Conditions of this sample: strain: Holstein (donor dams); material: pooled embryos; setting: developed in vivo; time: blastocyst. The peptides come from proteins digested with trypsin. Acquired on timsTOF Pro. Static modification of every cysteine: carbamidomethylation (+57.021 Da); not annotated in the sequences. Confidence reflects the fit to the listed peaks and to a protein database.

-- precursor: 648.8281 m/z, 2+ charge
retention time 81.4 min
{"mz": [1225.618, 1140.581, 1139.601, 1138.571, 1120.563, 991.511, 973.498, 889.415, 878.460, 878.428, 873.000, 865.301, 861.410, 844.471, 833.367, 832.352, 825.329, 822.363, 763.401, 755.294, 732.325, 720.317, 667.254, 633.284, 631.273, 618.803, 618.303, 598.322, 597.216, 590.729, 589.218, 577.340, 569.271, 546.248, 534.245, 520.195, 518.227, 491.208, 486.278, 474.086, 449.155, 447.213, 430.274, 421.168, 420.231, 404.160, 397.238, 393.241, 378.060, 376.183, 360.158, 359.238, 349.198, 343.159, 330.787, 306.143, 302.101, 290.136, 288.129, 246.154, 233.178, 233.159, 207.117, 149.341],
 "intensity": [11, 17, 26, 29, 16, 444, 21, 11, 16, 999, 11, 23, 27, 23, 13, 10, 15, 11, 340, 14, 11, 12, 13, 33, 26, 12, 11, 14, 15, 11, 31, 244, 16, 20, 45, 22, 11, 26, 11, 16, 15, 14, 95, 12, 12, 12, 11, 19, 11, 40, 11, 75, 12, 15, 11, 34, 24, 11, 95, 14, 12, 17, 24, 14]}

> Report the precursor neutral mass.
(m/z − 1.00728) × 2 = 1295.642 Da.

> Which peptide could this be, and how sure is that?
  ASFIDDAFALAR (secure)

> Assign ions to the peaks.
246.154  y_2
359.238  y_3
430.274  y_4
577.340  y_5
763.401  y_7
878.428  y_8
991.511  y_9
1138.571  y_10
1225.618  y_11
306.143  b_3
534.245  b_5
720.317  b_7
861.410  y_8-NH3
973.498  y_9-H2O
1120.563  y_10-H2O
288.129  b_3-H2O
631.273  b_6-H2O
376.183  int(FID)
491.208  int(FIDD)